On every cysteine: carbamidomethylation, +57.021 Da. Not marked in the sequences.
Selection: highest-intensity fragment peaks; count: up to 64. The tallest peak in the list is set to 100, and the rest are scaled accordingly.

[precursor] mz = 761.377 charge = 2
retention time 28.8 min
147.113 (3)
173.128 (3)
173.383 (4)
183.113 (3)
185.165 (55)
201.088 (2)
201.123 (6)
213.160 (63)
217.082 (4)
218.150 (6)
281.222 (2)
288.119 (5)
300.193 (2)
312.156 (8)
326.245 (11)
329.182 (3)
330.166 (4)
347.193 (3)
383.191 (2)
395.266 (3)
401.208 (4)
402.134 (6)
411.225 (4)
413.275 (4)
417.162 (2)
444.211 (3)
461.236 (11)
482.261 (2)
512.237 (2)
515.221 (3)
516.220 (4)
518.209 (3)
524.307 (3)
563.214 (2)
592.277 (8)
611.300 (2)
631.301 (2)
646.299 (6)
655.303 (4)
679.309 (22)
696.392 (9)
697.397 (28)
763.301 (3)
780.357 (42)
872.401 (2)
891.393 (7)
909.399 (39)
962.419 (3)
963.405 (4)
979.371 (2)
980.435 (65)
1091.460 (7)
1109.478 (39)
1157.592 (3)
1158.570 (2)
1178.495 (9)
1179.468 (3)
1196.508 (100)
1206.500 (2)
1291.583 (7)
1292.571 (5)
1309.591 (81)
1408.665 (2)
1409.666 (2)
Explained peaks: 147.113 = y1, 218.150 = y2, 347.193 = y3, 461.236 = y4, 592.277 = y5, 679.309 = y6, 780.357 = y7, 909.399 = y8, 980.435 = y9, 1109.478 = y10, 1196.508 = y11, 1309.591 = y12, 655.303 = y12(2+), 1408.665 = y13, 213.160 = b2, 326.245 = b3, 413.275 = b4, 201.123 = y2-NH3, 329.182 = y3-H2O, 330.166 = y3-NH3, 444.211 = y4-NH3, 891.393 = y8-H2O, 962.419 = y9-H2O, 963.405 = y9-NH3, 1091.460 = y10-H2O, 1178.495 = y11-H2O, 1291.583 = y12-H2O, 1292.571 = y12-NH3, 646.299 = y12-H2O(2+), 395.266 = b4-H2O, 524.307 = b5-H2O, 185.165 = a2, 201.088 = int EA, 217.082 = int SE, 288.119 = int SEA, 300.193 = int VLS, 417.162 = int SEAQ[Deamidated], 1409.666 = y13 M+1
Candidates, best first:
1) LVLSEAQ[Deamidated]TSMNEAK: secure, 99%
Mods: deamidation on Q7
Formula: C63H108N16O25S
Calculated mass: 1520.7392 Da
Intensity explained: 85%
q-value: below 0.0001
Protein's organism: Ferrimicrobium acidiphilum
Measured neutral mass: 1520.739 Da
Residues the ladder does not order: none

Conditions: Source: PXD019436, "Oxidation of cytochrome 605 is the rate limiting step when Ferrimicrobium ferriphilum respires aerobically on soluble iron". The material is from Ferrimicrobium acidiphilum DSM 19497. Experimental condition: strain: DSM 19497; material: cells. The enzyme used for digestion was trypsin. Precursors were fragmented using HCD; instrument: Orbitrap Fusion.